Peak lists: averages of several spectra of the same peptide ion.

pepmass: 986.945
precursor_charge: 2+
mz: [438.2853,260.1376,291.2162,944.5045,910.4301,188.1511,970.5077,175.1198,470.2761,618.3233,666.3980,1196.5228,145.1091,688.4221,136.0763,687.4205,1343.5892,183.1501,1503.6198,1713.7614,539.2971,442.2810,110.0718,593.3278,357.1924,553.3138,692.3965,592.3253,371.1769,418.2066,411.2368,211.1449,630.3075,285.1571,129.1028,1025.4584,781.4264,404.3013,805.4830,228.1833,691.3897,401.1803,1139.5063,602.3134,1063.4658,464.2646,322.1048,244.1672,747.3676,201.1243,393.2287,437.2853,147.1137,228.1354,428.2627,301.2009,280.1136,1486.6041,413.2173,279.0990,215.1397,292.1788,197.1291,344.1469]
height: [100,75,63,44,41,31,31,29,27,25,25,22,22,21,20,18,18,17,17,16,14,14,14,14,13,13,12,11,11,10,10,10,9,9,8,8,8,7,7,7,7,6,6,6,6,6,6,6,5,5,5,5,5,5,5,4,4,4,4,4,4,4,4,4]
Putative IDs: {"[iTRAQ4plex]-DPIC[Carbamidomethyl]FGNDYESINER": "almost certain, 99%"}
Mods: an iTRAQ 4-plex tag on the N-terminus and carbamidomethylation on C4; Elemental formula: C81[13C]3H125N22[15N]O30S; Theoretical neutral mass: 1971.8754 Da; Intensity explained: 42%; Bonds covered: 12 of 14
Explained peaks: b1 (260.14), y7 (910.43), y1 (175.12), b3 (470.28), y5 (618.32), y10 (1196.52), cleaved tag (145.11), Y immonium (136.08), y11 (1343.59), y12 (1503.62), y14 (1713.76), a3 (442.28), b2 (357.19), PIC[Carbamidomethyl] internal (371.18), y3 (418.21), b4 (630.31), y8 (1025.46), y3-NH3 (401.18), y9 (1139.51), a4 (602.31), b8 (1063.47), y6 (747.37), y12-NH3 (1486.60)

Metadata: The analysed material came from Plasmodium falciparum. Fragmentation was carried out by HCD.